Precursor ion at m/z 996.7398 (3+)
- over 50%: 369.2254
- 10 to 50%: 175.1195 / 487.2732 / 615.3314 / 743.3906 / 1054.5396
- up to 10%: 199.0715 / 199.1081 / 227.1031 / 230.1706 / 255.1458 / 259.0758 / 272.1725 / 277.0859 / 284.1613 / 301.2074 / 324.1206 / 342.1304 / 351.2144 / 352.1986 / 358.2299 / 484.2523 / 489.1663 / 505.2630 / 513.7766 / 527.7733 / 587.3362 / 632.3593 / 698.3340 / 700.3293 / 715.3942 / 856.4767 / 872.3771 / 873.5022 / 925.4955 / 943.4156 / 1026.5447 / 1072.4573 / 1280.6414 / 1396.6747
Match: [+229.1629]-AGEQQLS[+79.9663]EPEDM[+15.9949]EM[+15.9949]EAGDTDDPPR (near certain, 99%)
Modifications: a TMT 6/10/11-plex tag on the N-terminus, phosphorylation on S7, oxidation on M12 and oxidation on M14
Theoretical neutral mass: 2987.1888 Da
Matched intensity: 88%
Backbone bonds with an ion: 14 of 23
Protein match: Ubiquitin carboxyl-terminal hydrolase 7 (Usp7, Q6A4J8)
Protein positions: 13-36
Taxon: Mus musculus
Observed mass: 2987.198 Da
Residues the ladder does not order: S7-M14, G17-D18, T19-D20
Fragment annotation:
y1: 175.1195
int(EP-CO): 199.1081
int(EP): 227.1031
intact tag: 230.1706
y2-NH3: 255.1458
int(M[+15.9949]E-H2O): 259.0758
y2: 272.1725
int(M[+15.9949]E): 277.0859
b1: 301.2074
int(PED-H2O): 324.1206
int(PED): 342.1304
y3-H2O: 351.2144
y3-NH3: 352.1986
b2: 358.2299
y3: 369.2254
y4: 484.2523
b3: 487.2732
int(PEDM[+15.9949]): 489.1663
a4: 587.3362
b4: 615.3314
y6: 700.3293
a5: 715.3942
b5: 743.3906
b6: 856.4767
y8: 872.3771
b7-H3PO4: 925.4955
y9: 943.4156
b8-H3PO4: 1054.5396
y10: 1072.4573
b10-H3PO4: 1280.6414

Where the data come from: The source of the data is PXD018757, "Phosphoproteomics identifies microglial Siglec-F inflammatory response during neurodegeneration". The analysed material came from Mus musculus. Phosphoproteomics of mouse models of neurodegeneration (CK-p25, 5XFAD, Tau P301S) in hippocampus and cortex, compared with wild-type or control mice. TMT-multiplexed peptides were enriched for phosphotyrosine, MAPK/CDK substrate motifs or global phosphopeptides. Conditions of this sample: method: TMT labelled, phosphopeptide enrichment, LC-MS/MS. Protease: trypsin. For these spectra the fragmentation method was HCD.